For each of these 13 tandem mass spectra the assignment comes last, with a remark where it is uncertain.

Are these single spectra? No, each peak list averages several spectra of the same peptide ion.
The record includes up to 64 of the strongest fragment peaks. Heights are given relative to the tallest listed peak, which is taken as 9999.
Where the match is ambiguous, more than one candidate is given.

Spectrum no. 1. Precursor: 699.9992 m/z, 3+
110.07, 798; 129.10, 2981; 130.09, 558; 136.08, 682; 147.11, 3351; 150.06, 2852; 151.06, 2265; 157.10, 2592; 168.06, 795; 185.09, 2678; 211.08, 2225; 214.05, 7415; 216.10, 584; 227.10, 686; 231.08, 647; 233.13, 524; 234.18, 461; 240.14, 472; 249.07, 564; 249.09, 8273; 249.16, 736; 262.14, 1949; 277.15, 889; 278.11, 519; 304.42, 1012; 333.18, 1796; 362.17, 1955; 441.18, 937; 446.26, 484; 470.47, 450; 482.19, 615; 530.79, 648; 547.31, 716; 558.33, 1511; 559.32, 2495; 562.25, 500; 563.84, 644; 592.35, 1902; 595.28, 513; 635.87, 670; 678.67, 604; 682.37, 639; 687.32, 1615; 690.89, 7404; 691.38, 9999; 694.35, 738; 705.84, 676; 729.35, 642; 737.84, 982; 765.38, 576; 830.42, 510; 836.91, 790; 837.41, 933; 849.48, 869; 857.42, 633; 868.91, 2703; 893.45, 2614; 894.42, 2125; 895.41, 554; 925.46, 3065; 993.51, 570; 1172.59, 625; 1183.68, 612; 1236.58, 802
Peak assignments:
- 147.11: y1 +K
- 262.14: y2 +D
- 333.18: y3 +A
- 446.26: y4 +L
- 547.31: y5 +T
- 694.35: y6 +M[Oxidation]
- 765.38: y7 +A
- 894.42: y8 +E
- 993.51: y9 +V
- 1236.58: y11 +DQ
- 687.32: y12++ +H
- 737.84: y13++ +T
- 868.91: y15++ +YV
- 925.46: y16++ +I
- 249.09: b2 +TM[Oxidation]
- 362.17: b3 +I
- 129.10: y1-H2O
- 130.09: y1-NH3
- 830.42: y8-CH4SO
- 1172.59: y11-CH4SO
- 705.84: y13-CH4SO++
- 836.91: y15-CH4SO++
- 893.45: y16-CH4SO++
- 185.09: b2-CH4SO
- 231.08: b2-H2O
- 678.67: parent-CH4SO+++
- 482.19: internal-THDQ
- 110.07: immonium H
- 136.08: immonium Y
- 837.41: y15-CH4SO++ M+1
- 895.41: y8 M+1
Possible identities:
1. TM[Oxidation]IYVTHDQVEAM[Oxidation]TLADK, 99%
Modified residues: oxidation on M2 and oxidation on M13; Species: Escherichia coli

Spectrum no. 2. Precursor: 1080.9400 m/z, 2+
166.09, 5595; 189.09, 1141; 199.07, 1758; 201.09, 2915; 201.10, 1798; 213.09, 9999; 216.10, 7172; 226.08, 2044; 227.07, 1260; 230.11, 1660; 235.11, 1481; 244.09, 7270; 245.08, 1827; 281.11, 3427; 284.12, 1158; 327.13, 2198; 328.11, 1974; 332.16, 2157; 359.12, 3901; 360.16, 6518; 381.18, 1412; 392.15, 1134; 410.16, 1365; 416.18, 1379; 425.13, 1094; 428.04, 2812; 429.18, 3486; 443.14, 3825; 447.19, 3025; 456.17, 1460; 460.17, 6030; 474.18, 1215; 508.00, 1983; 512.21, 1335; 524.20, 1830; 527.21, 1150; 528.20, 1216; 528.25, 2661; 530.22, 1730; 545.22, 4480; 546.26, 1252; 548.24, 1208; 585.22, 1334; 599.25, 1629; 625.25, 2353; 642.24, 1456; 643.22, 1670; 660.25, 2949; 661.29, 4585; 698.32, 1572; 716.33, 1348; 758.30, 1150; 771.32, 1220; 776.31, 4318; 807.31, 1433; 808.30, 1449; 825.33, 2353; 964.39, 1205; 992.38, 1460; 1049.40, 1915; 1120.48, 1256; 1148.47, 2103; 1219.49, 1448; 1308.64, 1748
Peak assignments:
- 166.09: y1 +F
- 281.11: y2 +D
- 410.16: y3 +E
- 524.20: y4 +N
- 625.25: y5 +T
- 825.33: y7 +AE
- 189.09: b2 +ST
- 548.24: b5 +PDF
- 964.39: b9
- 392.15: y3-H2O
- 807.31: y7-H2O
- 808.30: y7-NH3
- 530.22: b5-H2O
- 716.33: b7-H2O
Possible identities:
1. STPDFSVDDSEGVAETNEDF, 90%
Modified residues: none; Species: Escherichia coli

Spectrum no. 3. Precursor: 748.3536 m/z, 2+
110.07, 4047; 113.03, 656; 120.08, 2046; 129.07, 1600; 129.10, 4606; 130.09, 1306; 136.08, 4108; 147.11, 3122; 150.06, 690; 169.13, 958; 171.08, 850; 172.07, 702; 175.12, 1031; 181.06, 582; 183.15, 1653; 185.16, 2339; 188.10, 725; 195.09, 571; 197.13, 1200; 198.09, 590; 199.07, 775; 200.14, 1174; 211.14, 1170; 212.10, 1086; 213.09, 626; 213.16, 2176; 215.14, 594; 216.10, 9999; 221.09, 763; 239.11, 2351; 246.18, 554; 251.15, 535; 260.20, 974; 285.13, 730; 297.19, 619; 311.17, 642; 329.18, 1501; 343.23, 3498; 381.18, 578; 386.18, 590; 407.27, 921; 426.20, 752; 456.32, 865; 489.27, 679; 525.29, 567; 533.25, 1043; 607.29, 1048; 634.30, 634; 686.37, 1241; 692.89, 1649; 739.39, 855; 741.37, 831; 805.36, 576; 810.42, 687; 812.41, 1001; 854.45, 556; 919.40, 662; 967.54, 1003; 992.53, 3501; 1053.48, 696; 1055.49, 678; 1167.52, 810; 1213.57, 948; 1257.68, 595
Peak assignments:
- 150.06: y1 +M
- 533.25: y4 +HFV
- 634.30: y5 +T
- 1053.48: y8 +YQQ
- 1167.52: y9 +N
- 216.10: b2 +TN
- 329.18: b3 +L
- 198.09: b2-H2O
- 199.07: b2-NH3
- 311.17: b3-H2O
- 426.20: b4-NH3
- 188.10: a2
- 386.18: internal-THF
- 110.07: immonium H
- 120.08: immonium F
- 136.08: immonium Y
Possible identities:
1. TNLNYQQTHFVM, 99%
Modified residues: none; Species: Escherichia coli

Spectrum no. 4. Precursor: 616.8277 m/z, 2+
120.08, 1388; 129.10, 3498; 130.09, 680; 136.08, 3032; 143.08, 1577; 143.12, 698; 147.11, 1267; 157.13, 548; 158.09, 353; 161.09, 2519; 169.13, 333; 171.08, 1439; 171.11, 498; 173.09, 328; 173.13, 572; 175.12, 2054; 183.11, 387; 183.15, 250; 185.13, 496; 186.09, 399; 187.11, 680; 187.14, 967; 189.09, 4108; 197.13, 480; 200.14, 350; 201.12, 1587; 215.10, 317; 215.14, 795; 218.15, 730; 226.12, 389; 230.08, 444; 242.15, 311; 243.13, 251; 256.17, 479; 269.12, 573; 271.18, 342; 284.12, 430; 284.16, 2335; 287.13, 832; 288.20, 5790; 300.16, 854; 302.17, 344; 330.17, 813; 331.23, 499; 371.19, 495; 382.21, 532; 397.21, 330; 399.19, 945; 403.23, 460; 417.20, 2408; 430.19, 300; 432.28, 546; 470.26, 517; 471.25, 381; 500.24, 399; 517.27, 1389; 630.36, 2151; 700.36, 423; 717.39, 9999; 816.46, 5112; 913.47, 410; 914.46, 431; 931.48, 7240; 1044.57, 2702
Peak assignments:
- 175.12: y1 +R
- 288.20: y2 +L
- 403.23: y3 +D
- 517.27: y4 +N
- 630.36: y5 +L
- 717.39: y6 +S
- 816.46: y7 +V
- 931.48: y8 +D
- 1044.57: y9 +L
- 189.09: b2 +ST
- 302.17: b3 +L
- 417.20: b4 +D
- 158.09: y1-NH3
- 271.18: y2-NH3
- 500.24: y4-NH3
- 700.36: y6-NH3
- 913.47: y8-H2O
- 914.46: y8-NH3
- 171.08: b2-H2O
- 284.16: b3-H2O
- 399.19: b4-H2O
- 161.09: a2
- 173.13: internal-SL-CO
- 183.11: internal-SL-H2O
- 187.11: internal-VS
- 187.14: internal-TL-CO
- 197.13: internal-TL-H2O
- 201.12: internal-SL
- 215.10: internal-DV
- 215.14: internal-TL
- 230.08: internal-ND
- 330.17: internal-TLD
- 430.19: internal-SLND
Possible identities:
1. STLDVSLNDLR, 99%
Modified residues: none; Species: Escherichia coli

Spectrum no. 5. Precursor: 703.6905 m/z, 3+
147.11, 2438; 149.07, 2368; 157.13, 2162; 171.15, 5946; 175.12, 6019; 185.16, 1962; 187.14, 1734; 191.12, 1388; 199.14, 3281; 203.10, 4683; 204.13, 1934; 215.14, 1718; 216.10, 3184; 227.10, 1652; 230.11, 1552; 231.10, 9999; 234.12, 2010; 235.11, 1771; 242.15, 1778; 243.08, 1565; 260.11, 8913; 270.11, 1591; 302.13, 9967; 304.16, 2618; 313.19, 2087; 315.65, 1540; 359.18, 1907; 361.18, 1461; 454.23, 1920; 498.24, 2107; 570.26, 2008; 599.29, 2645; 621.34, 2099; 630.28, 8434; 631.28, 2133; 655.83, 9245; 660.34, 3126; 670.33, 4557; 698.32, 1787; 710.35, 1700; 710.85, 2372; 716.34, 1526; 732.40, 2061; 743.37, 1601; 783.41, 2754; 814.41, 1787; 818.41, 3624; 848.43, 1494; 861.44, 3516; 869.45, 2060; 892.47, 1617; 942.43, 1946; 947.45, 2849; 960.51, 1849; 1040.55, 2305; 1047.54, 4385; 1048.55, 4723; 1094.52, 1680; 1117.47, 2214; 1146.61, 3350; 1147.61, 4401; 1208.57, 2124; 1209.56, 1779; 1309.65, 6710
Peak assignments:
- 175.12: y1 +R
- 361.18: y3 +AD
- 498.24: y4 +H
- 599.29: y5 +T
- 670.33: y6 +A
- 783.41: y7 +L
- 1040.55: y10 +GSL
- 1309.65: y13 +PGN[Deamidated]
- 231.10: b2 +TE
- 302.13: b3 +A
- 710.35: y14-H2O++
- 710.85: y14-NH3++
- 454.23: b5-H2O
- 203.10: a2
- 242.15: internal-ALG
- 270.11: internal-PGN[Deamidated]
Possible identities:
1. TEALGLSQPGN[Deamidated]GSLLATHADR, 99%
Modified residues: deamidation on N11; Species: Escherichia coli

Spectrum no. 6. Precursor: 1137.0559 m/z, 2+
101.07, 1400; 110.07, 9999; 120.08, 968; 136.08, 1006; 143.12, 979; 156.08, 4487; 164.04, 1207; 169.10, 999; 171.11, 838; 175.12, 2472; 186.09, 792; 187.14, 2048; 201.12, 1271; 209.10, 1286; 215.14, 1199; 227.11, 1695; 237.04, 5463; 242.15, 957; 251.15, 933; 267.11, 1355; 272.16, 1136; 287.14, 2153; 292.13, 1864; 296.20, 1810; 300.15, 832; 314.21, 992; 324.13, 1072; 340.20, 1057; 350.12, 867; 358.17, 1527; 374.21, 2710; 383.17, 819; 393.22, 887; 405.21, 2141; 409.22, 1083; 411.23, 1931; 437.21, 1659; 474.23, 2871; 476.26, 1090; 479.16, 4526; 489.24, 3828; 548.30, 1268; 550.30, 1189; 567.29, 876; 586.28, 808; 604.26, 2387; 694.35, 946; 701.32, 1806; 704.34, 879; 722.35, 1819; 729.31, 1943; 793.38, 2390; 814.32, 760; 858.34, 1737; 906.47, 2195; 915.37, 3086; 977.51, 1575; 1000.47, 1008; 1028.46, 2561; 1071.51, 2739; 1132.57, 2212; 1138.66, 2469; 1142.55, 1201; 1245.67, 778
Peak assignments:
- 175.12: y1 +R
- 374.21: y3 +AQ
- 489.24: y4 +D
- 604.26: y5 +N[Deamidated]
- 1071.51: y9
- 287.14: b3 +TGQ
- 358.17: b4 +A
- 586.28: b6 +VE
- 101.07: immonium Q
- 120.08: immonium F
Possible identities:
1. TGQAVELFN[Deamidated]QLPQELN[Deamidated]DAQR, 90%
Modified residues: deamidation on N9 and deamidation on N16; Species: Escherichia coli

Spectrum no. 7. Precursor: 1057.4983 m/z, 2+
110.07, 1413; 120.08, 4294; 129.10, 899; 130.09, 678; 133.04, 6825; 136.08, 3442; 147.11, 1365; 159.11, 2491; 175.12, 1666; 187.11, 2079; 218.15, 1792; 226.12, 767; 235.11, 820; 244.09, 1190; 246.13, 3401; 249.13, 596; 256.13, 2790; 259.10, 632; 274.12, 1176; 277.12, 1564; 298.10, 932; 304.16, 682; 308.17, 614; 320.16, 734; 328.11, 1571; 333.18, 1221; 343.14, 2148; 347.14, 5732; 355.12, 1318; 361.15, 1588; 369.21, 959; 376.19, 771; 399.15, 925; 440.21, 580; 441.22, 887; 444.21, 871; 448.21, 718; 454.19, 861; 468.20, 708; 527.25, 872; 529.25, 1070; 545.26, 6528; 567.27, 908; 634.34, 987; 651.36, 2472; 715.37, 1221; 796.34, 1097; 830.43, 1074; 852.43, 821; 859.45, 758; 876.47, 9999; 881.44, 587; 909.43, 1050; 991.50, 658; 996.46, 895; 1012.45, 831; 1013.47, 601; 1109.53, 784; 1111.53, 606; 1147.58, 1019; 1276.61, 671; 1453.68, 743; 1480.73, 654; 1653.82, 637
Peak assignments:
- 147.11: y1 +K
- 218.15: y2 +A
- 333.18: y3 +D
- 448.21: y4 +D
- 545.26: y5 +P
- 715.37: y7 +GI
- 852.43: y8 +H
- 1012.45: y9 +C[Carbamidomethyl]
- 1111.53: y10 +V
- 187.11: b2 +SV
- 347.14: b3 +C[Carbamidomethyl]
- 129.10: y1-H2O
- 130.09: y1-NH3
- 527.25: y5-H2O
- 529.25: b5-H2O
- 159.11: a2
- 308.17: internal-HGI
- 328.11: internal-PDD
- 343.14: internal-C[Carbamidomethyl]IS-H2O
- 355.12: internal-C[Carbamidomethyl]HG
- 361.15: internal-C[Carbamidomethyl]IS
- 399.15: internal-PDDA
- 454.19: internal-VC[Carbamidomethyl]HG
- 468.20: internal-C[Carbamidomethyl]HGI
- 110.07: immonium H
- 133.04: immonium C(cam)
- 1013.47: y9 M+1
Possible identities:
1. SVC[Carbamidomethyl]ISIN[Deamidated]EVVC[Carbamidomethyl]HGIPDDAK, 99%
Modified residues: carbamidomethylation on C3, deamidation on N7 and carbamidomethylation on C11; Species: Escherichia coli

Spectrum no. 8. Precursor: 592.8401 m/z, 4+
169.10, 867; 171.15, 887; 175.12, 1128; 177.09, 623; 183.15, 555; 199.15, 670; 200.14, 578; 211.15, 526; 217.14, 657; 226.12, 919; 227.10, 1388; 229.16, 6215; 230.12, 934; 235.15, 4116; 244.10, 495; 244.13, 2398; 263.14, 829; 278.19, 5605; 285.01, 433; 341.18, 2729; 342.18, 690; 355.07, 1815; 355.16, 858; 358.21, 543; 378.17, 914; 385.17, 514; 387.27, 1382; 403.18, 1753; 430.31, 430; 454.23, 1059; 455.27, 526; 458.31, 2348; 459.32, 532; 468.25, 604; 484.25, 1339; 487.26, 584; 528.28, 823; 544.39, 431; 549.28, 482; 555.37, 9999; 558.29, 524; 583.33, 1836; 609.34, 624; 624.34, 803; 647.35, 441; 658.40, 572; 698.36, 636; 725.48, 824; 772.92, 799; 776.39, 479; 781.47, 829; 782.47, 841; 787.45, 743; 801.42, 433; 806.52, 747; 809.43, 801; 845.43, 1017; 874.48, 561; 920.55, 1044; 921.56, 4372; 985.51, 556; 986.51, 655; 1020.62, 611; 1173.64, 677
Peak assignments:
- 175.12: y1 +R
- 387.27: y3 +LV
- 458.31: y4 +A
- 555.37: y5 +P
- 278.19: y5++
- 725.48: y7 +GI
- 658.40: b6
- 874.48: b8 +ES
- 1173.64: b10 +WI
- 772.92: b13++ +KDQ
- 528.28: b5-NH3
- 358.21: internal-PFL
- 487.26: internal-PFLE
- 459.32: y4 M+1
Possible identities:
1. TAKPFLESWIKDQVGIPALVR, 99%
Modified residues: none; Species: Escherichia coli

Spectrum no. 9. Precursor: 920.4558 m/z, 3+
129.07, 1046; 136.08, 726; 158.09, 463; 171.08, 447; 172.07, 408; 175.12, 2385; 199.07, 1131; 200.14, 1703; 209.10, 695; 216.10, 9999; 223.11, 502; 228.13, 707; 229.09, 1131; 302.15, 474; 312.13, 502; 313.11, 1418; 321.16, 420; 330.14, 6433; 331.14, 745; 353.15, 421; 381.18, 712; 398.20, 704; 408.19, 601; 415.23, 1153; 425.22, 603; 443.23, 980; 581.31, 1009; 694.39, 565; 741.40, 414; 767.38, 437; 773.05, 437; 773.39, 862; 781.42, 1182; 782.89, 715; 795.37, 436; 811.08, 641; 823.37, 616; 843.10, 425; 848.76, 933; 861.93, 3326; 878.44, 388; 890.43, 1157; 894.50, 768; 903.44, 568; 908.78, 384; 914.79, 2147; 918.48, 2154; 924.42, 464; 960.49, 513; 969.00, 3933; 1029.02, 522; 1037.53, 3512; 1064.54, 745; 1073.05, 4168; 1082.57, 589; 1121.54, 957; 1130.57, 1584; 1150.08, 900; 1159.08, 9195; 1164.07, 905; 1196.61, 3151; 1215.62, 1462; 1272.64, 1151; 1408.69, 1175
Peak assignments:
- 175.12: y1 +R
- 425.22: y3 +SY
- 581.31: y5 +GV
- 694.39: y6 +L
- 781.42: y7 +S
- 894.50: y8 +L
- 1082.57: y10 +GM
- 1196.61: y11 +N
- 1408.69: y13 +PD
- 782.89: y14++ +R
- 861.93: y16++ +GT
- 918.48: y17++ +I
- 969.00: y18++ +T
- 1073.05: y20++ +AH
- 1130.57: y21++ +D
- 1159.08: y22++ +G
- 1215.62: y23++ +I
- 1272.64: y24++ +N
- 848.76: y24+++
- 216.10: b2 +TN
- 330.14: b3 +N
- 443.23: b4 +I
- 823.37: b8
- 924.42: b9 +T
- 158.09: y1-NH3
- 321.16: y2-NH3
- 408.19: y3-NH3
- 960.49: y18-NH3++
- 1029.02: y19-NH3++
- 1121.54: y21-H2O++
- 1150.08: y22-H2O++
- 199.07: b2-NH3
- 312.13: b3-H2O
- 313.11: b3-NH3
- 773.39: b15-H2O++
- 302.15: a3
- 415.23: a4
- 795.37: a8
- 914.79: parent-NH3+++
- 172.07: internal-NG
- 200.14: internal-NI-CO
- 209.10: internal-AH
- 228.13: internal-NI
- 229.09: internal-NN
- 136.08: immonium Y
- 331.14: b3 M+1
Possible identities:
1. TNNIGDAHTIGTRPDNGMLSLGVSYR, 99%
Modified residues: none; Species: Escherichia coli

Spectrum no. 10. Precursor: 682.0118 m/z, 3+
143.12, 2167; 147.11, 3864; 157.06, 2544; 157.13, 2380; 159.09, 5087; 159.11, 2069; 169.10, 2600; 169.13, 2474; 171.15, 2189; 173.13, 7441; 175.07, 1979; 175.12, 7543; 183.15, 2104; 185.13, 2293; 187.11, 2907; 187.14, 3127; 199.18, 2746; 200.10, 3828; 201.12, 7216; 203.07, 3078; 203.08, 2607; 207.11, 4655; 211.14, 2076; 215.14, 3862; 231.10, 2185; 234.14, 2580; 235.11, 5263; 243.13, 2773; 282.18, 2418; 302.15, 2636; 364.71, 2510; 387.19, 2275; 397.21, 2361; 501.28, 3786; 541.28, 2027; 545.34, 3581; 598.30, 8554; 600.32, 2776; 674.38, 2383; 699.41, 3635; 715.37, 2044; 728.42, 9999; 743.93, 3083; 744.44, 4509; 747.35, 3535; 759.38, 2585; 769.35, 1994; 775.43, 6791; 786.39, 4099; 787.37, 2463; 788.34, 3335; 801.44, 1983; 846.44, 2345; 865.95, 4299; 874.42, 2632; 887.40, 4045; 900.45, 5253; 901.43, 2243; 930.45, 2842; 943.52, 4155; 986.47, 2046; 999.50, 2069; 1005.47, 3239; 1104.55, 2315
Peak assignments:
- 175.12: y1 +R
- 598.30: y4 +PYY
- 215.14: b2 +TI
- 187.14: a2
- 159.09: immonium W
Possible identities:
1. TIGLLGGMSWESTIPYYR, 60%

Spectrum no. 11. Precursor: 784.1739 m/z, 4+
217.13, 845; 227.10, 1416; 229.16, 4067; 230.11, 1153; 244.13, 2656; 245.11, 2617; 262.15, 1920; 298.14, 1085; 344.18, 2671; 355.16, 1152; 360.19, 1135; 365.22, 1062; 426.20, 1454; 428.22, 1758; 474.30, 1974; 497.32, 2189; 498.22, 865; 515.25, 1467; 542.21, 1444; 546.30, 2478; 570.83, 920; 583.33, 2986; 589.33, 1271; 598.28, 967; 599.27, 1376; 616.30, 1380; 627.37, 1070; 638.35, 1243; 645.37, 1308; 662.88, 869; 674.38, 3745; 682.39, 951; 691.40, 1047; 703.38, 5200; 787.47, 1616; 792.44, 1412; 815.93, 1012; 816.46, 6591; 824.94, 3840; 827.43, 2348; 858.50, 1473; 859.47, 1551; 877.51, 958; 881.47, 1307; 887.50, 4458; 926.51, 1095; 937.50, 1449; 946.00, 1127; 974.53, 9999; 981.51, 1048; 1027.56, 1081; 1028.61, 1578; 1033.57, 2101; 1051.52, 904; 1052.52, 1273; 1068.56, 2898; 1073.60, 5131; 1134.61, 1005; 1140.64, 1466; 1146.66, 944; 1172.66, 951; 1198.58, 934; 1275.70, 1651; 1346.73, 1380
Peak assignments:
- 262.15: y2 +SR
- 474.30: y4 +LV
- 589.33: y5 +D
- 703.38: y6 +N
- 816.46: y7 +L
- 887.50: y8 +A
- 974.53: y9 +S
- 1073.60: y10 +V
- 1172.66: y11 +V
- 515.25: b5
- 616.30: b6 +T
- 824.94: b16++
- 881.47: b17++ +I
- 946.00: b18++ +E
- 981.51: b19++ +A
- 498.22: b5-NH3
- 598.28: b6-H2O
- 599.27: b6-NH3
- 815.93: b16-H2O++
- 344.18: internal-TLE
Possible identities:
1. TADNLTPIAIHSATLEIEAVVSALNDLVSR, 90%
Modified residues: none; Species: Escherichia coli

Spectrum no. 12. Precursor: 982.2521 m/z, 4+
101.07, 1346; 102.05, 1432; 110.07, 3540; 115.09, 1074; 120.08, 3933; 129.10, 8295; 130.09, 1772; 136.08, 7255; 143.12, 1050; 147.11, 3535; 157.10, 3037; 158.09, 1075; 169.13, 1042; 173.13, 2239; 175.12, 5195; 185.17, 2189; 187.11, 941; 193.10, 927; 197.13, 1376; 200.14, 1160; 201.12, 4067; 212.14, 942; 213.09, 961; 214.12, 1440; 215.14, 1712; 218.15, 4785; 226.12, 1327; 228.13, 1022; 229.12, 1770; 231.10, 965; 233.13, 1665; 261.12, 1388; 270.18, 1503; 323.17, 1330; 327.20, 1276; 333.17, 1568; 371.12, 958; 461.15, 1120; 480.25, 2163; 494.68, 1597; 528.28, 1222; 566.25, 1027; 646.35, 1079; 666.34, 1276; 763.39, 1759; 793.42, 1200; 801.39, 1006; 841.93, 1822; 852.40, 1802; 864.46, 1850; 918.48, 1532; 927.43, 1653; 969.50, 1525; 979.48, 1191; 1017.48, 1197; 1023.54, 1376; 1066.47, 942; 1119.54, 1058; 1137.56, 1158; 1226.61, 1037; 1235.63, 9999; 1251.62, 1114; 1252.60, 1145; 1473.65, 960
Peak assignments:
- 175.12: y1 +R
- 646.35: y6
- 793.42: y7 +F
- 864.46: y8 +A
- 979.48: y9 +D
- 1137.56: y11 +SA
- 201.12: b2 +TV
- 158.09: y1-NH3
- 528.28: y5-NH3
- 1119.54: y11-H2O
- 173.13: a2
- 323.17: internal-PPQ
- 566.25: internal-PPQEN
- 101.07: immonium Q
- 102.05: immonium E
- 110.07: immonium H
- 120.08: immonium F
Possible identities:
1. TVM[Oxidation]TGELHHLLLNHSLIGAGLPPQENSADAFTAGLER, 60%

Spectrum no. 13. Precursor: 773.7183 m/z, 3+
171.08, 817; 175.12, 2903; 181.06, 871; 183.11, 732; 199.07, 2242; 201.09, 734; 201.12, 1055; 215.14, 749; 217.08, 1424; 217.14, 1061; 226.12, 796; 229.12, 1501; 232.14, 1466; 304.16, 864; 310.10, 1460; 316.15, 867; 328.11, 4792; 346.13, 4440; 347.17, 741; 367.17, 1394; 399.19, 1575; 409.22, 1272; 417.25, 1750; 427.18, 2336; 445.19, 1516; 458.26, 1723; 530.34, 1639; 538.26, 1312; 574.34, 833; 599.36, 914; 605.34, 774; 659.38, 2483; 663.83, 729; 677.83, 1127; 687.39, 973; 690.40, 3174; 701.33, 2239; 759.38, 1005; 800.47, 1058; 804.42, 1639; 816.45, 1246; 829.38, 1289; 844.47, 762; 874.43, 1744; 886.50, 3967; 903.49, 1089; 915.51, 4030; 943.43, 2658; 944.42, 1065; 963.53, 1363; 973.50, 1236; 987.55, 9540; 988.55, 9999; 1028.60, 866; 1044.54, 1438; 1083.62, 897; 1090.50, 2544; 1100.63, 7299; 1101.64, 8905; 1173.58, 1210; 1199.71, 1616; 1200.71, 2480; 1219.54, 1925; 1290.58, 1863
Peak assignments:
- 175.12: y1 +R
- 409.22: y3 +FS
- 538.26: y4 +E
- 701.33: y5 +Y
- 829.38: y6 +Q
- 944.42: y7 +N[Deamidated]
- 367.17: b3 +TQH
- 690.40: b6 +PLL
- 844.47: b8 +PG
- 915.51: b9 +A
- 458.26: b9++
- 1028.60: b10 +I
Possible identities:
1. TQHPLLPGAIAEFN[Deamidated]QYEFSR, 99%
Modified residues: deamidation on N14; Species: Escherichia coli

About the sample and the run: Sampled organism(s): Escherichia coli. Acquired with HCD fragmentation.